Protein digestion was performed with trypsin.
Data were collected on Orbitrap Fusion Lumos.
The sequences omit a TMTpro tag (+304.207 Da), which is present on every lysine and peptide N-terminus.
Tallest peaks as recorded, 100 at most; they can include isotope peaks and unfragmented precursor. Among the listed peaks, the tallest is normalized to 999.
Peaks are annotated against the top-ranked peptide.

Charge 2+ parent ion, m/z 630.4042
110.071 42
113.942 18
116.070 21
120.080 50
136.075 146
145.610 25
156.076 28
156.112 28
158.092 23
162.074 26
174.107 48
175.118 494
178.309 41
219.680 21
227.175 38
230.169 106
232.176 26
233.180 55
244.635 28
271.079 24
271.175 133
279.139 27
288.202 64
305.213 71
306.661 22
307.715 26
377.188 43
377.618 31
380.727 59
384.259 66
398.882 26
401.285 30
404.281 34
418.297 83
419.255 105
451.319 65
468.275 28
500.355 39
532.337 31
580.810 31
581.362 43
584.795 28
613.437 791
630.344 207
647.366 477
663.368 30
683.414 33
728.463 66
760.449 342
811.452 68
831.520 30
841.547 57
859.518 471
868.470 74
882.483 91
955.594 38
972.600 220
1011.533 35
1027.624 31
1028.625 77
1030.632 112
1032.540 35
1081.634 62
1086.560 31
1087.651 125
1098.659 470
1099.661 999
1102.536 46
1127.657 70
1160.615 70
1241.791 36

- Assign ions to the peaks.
  175.118	y1 +R
288.202	y2 +I
401.285	y3 +I
500.355	y4 +V
613.437	y5 +L
728.463	y6 +D
841.547	y7 +L
419.255	b1 +N
532.337	b2 +L
647.366	b3 +D
760.449	b4 +L
859.518	b5 +V
972.600	b6 +I
158.092	y1-NH3
271.175	y2-NH3
384.259	y3-NH3
831.520	a5
227.175	int(II)
305.213	tag ion

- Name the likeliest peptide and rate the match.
  NLDLVIIR
P(correct): 0.99
Also possible: n/a

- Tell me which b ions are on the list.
  b1, b2, b3, b4, b5 and b6.